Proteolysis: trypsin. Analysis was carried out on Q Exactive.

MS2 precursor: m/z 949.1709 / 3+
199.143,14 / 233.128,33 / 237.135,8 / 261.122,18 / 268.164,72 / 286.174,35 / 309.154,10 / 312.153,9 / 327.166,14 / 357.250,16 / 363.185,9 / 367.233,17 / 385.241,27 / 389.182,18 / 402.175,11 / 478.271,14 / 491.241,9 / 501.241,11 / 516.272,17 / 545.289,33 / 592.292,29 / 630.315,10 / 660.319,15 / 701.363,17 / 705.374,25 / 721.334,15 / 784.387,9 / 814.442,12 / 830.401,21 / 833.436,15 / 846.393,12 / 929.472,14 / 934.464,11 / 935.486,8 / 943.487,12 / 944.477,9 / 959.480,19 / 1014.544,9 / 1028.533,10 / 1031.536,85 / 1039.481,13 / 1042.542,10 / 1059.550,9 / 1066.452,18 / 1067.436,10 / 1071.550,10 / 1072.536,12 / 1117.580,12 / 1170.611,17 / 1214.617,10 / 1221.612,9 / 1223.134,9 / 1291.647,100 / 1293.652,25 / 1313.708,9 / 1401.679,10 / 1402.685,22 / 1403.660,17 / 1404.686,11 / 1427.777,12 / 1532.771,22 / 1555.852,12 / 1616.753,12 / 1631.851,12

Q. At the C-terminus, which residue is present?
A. K, lysine.

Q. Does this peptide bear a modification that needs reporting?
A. Negative.

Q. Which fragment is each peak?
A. 1291.65 y(11)+, 1031.54 y(9)+, 268.16 b(3)-H2O+, 286.17 b(3)+, 233.13 internal-PY-CO, 592.29 y(5)+, 385.24 b(4)+, 705.37 y(6)+, 1532.77 y(13)+, 1402.69 y(12)-NH3+, 261.12 internal-PY, 389.18 internal-QPY, 701.36 y(12)-H2O++, 367.23 b(4)-H2O+, 516.27 y(9)++, 357.25 a(4)+, 833.44 y(7)+, 327.17 internal-PTQ, 199.14 internal-VV, 478.27 internal-HVLQ, 1631.85 y(14)+, 943.49 p-NH3+++, 501.24 internal-VYTH, 402.18 internal-YTH, 309.15 internal-PTQ-H2O, 1401.68 y(12)-H2O+, 1313.71 b(12)+, 363.19 y(3)+, 491.24 y(4)+, 935.49 y(16)++, 237.14 internal-HV

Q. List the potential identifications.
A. VSVVVETVYTHVLQPYPTQITQSEK
How sure: very high

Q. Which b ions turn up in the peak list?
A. b3, b4 and b12.

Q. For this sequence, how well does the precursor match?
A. Against the calculated m/z of 949.1709, the error is 0.0 ppm.

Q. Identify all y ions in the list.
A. y3, y4, y5, y6, y7, y9, y11, y13, y14 and y16.